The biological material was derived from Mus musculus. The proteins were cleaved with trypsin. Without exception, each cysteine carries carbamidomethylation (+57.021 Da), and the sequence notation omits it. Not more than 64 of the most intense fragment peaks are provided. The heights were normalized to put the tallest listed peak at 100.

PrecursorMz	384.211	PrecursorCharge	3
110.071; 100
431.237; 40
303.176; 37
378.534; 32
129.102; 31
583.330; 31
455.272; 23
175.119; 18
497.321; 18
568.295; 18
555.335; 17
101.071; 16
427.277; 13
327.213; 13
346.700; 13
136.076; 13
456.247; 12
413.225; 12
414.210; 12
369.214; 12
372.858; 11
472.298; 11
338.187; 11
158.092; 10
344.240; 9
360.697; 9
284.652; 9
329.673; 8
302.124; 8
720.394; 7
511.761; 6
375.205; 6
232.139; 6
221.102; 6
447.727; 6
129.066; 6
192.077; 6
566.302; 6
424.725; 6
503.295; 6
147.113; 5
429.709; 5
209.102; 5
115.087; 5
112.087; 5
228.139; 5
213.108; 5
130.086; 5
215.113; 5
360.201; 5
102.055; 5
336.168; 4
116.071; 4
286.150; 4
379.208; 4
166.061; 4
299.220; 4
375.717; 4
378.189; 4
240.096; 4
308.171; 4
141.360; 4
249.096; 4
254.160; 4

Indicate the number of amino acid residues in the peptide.
Residue count: 10.

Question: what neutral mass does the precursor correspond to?
Multiplying (m/z − 1.00728) by 3 gives a neutral mass of 1149.611 Da.

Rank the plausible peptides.
#1 RGLQQHQAGR (confident)

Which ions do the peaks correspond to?
101.07 imm. Q, 110.07 imm. H, 112.09 imm. R-NH3, 129.07 AG internal, 158.09 y1-NH3, 175.12 y1, 215.11 y2-NH3, 228.14 b4(2+), 232.14 y2, 284.65 y5(2+), 286.15 y3-NH3, 299.22 a3, 303.18 y3, 327.21 b3, 360.70 b6(2+), 378.53 p-NH3(3+), 413.23 y4-H2O, 414.21 y4-NH3, 424.73 b7(2+), 427.28 a4, 431.24 y4, 455.27 b4, 555.34 a5, 566.30 b5-NH3, 568.30 y5, 583.33 b5, 720.39 b6

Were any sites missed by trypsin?
The number of missed sites is 1: after R1.

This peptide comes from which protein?
Mitochondrial inner membrane protein Mpv17 (Mpv17, P19258), residues 41 to 50.